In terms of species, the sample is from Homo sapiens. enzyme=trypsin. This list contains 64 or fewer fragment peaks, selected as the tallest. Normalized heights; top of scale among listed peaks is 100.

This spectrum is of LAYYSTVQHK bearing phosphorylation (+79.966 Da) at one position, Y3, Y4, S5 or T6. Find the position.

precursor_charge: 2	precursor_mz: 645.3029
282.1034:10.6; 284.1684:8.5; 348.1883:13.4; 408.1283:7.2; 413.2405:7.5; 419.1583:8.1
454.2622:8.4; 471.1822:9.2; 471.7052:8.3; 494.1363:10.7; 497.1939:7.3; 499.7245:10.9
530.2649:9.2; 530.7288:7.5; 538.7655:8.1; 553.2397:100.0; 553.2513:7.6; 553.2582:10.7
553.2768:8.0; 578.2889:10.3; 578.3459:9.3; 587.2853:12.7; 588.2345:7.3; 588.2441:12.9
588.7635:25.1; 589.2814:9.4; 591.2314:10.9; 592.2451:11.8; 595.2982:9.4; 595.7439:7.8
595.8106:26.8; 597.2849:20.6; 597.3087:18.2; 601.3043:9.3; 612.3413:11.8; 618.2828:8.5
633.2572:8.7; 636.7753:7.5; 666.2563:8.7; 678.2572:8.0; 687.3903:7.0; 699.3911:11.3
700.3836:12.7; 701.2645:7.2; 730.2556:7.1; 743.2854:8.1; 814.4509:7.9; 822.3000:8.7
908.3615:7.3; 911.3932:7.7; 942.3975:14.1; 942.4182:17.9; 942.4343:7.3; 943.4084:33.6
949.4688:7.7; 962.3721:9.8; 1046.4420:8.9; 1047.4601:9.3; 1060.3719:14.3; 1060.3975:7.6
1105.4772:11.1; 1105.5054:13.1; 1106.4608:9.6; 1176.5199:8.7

The modified residue is Y4: LAYY[+79.9663]STVQHK. Y4 fits b3 at 348.1883, y7^2 at 471.7052 and y7 at 942.4182; the alternative, Y3, fails to. Looking at b4 at 591.2314 and y6 at 699.3911, the match is with Y4, not with S5. It is Y4, and not T6, that fits b4 at 591.2314, y5 at 612.3413 and y6 at 699.3911.

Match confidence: 0.99
Peaks accounted for: 284.1684 is y2; 348.1883 is b3; 471.7052 is y7^2; 494.1363 is internal YY[+79.9663]S; 553.2397 is y8^2; 588.7635 is y9^2; 591.2314 is b4; 612.3413 is y5; 636.7753 is precursor-NH3^2; 678.2572 is b5; 699.3911 is y6; 942.4182 is y7; 1105.4772 is y8; 1176.5199 is y9